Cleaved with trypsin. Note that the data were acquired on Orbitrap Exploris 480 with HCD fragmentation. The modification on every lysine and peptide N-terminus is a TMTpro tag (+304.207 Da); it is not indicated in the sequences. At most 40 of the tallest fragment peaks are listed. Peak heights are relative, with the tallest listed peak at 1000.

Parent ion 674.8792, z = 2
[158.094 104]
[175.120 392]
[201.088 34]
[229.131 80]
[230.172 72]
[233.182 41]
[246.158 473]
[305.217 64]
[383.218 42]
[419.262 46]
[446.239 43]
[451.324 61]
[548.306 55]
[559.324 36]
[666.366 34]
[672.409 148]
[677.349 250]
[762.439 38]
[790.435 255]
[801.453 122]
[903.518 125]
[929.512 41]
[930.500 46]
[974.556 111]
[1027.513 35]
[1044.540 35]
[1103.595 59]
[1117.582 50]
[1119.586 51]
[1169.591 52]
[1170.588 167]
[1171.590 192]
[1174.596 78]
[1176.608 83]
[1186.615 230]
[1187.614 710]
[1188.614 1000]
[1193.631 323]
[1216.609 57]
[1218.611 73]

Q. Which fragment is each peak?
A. y2 246.158; y1 175.120; b4 790.435; b3 677.349; y6 672.409; b5 903.518; y7 801.453; b6 974.556; y1-NH3 158.094; y2-NH3 229.131; cleaved tag 305.217; b7 1103.595; b2 548.306; y8 930.500; b1 419.262; y4 446.239; a4 762.439; y5 559.324; AE internal 201.088; parent-NH3++ 666.366

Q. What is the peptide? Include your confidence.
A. {"NEELLAEAR": "secure, 99%"}

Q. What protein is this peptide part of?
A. Dystrophin-related protein 2 (Drp2, Q05AA6), residues 832 to 840.